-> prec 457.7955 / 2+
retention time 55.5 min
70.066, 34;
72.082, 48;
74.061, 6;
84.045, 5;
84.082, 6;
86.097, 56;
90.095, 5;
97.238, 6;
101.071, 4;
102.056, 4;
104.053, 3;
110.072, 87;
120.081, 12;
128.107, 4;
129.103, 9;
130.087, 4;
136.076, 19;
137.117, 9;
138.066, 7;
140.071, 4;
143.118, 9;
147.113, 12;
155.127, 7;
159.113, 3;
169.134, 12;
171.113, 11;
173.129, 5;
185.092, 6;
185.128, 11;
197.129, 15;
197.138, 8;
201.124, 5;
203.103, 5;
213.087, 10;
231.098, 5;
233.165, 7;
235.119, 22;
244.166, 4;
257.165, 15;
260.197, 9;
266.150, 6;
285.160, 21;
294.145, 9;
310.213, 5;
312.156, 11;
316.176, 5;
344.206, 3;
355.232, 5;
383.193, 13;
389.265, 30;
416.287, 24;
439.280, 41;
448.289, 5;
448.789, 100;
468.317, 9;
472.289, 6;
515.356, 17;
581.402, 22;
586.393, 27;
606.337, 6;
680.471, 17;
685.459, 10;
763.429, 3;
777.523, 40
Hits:
  HPVILGLR[+10.0083] 99%
Elemental formula: C36[13C]6H73N9[15N]4O9 | Theoretical neutral mass: 913.5737 Da | Mass error: +3.0 ppm | Bond coverage: 6 of 7 | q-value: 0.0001 | Precursor neutral mass: 913.576 Da
Peak assignments: imm(P) at 70.066 | imm(V) at 72.082 | imm(L/I) at 86.097 | imm(H) at 110.072 | int. LG-CO at 143.118 | int. PV-CO at 169.134 | int. LG at 171.113 | y1+ at 185.128 | int. PV at 197.129 | b2+ at 235.119 | int. PVI at 310.213 | b3-H2O+ at 316.176 | y3+ at 355.232 | y7++ at 389.265 | prec-H2O++ at 448.789 | y4+ at 468.317 | y5+ at 581.402 | y6+ at 680.471 | y7+ at 777.523

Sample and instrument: Sample: Drosophila melanogaster. S2R+ cells depleted by dsRNA over 6 days, MG132 for 6 h before RIPA lysis; SILAC heavy/light lysates mixed 1:1, in-gel trypsin digestion, C18 StageTips; LC-MS/MS on Q Exactive Plus, MaxQuant quantification. Experimental condition: strain: S2R+; material: cells; silac mix: Hakai knockdown (heavy) vs lacZ control knockdown (light), forward. The sample was digested using trypsin. Precursors were fragmented using HCD; instrument: Q Exactive Plus.